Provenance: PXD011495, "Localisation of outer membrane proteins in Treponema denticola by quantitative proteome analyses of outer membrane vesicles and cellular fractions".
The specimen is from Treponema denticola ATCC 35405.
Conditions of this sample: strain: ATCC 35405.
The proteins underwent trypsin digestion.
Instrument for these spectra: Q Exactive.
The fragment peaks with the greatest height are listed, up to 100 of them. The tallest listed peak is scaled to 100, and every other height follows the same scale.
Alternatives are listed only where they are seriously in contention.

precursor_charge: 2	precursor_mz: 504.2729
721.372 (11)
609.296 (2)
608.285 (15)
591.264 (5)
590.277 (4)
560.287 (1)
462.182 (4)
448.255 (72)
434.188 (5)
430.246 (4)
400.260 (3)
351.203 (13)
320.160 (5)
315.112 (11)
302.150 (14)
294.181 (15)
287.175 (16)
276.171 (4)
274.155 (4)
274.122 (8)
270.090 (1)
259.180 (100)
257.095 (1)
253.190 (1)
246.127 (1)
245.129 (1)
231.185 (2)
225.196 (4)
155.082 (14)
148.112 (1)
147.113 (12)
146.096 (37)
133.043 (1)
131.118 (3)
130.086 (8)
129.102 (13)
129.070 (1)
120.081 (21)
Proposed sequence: (+26)-FIIC(cam)PGFK
Reliability: fairly confident, 90%
Close rivals: none in contention
Monoisotopic mass: 1006.5310 Da
Precursor mass error: +0.2 ppm
Matched intensity: 92%
Bonds covered: 6 of 7
Order not fixed by the main ion series: F1-I2
Interpreted peaks: y1 = 147.113, y2 = 294.181, y3 = 351.203, y4 = 448.255, y5 = 608.285, y6 = 721.372, b2 = 287.175, b3 = 400.260, b4 = 560.287, y1-H2O = 129.102, y1-NH3 = 130.086, y2-H2O = 276.171, y4-H2O = 430.246, y5-NH3 = 591.264, a1 = 146.096, a2 = 259.180, int(PG) = 155.082, int(IC(cam)-CO) = 246.127, int(IC(cam)) = 274.122, int(PGF) = 302.150, int(C(cam)PG) = 315.112, int(C(cam)PGF) = 462.182, F immonium = 120.081, C(cam) immonium = 133.043